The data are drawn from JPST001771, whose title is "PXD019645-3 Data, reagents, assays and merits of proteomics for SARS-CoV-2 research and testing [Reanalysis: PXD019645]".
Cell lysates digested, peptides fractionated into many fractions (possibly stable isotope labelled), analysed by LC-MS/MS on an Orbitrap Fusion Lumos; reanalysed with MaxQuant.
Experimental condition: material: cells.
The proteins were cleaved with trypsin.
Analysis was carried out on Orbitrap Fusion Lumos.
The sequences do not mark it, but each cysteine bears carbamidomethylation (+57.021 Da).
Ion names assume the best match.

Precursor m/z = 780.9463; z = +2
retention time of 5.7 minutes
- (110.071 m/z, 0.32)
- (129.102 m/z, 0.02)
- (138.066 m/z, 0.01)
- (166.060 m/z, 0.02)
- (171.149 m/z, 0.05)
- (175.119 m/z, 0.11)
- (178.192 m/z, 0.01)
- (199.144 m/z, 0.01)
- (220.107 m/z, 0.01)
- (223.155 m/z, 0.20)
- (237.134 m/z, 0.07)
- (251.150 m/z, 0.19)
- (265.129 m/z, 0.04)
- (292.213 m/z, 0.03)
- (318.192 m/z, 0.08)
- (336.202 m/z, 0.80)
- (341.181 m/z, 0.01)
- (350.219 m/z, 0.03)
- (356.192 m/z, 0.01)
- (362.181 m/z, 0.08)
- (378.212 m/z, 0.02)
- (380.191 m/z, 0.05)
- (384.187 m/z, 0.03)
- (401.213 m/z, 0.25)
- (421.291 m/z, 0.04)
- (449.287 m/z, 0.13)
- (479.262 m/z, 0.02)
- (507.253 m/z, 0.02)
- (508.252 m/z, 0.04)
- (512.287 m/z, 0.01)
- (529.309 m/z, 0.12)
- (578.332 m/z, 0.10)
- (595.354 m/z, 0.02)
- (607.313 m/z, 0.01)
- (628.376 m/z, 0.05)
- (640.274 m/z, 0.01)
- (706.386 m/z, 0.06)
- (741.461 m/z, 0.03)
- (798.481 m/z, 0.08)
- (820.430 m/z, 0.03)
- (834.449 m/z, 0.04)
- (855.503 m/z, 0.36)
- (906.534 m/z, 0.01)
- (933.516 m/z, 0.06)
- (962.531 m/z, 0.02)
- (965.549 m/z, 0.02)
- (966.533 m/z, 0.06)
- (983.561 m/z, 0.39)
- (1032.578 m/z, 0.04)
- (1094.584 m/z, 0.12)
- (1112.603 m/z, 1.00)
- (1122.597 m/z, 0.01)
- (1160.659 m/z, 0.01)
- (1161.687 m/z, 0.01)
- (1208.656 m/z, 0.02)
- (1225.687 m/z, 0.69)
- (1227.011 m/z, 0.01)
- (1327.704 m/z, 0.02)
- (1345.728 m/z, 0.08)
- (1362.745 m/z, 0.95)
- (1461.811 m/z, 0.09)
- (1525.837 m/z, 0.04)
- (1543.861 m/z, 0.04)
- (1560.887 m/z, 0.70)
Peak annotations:
immonium H 110.07
a2 171.15
y1 175.12
b2 199.14
int(HI-28) 223.16
int(VH) 237.13
int(HI) 251.15
b3-18 318.19
b3 336.20
int(VHI) 350.22
int(QGGL) 356.19
int(HIE-18) 362.18
int(HIE) 380.19
y3-17 384.19
y3 401.21
a4 421.29
b4 449.29
int(VHIE) 479.26
int(HIEQ) 508.25
y4 529.31
b5 578.33
y5 628.38
b6 706.39
y6 741.46
y7 798.48
b8 820.43
y8 855.50
b9 933.52
y9-18 965.55
y9-17 966.53
y9 983.56
b10 1032.58
y10-18 1094.58
y10 1112.60
y11-17 1208.66
y11 1225.69
y12-17 1345.73
y12 1362.75
y13 1461.81
precursor 1560.89
First choice: VVHIEQGGLVKPER (confidence 0.99)
Modified residues: none; Elemental formula: C69H117N21O20; Monoisotopic mass: 1559.8784 Da; Matched intensity: 94%; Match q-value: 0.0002; Measured neutral mass: 1559.878 Da; Order taken from the database: P12-E13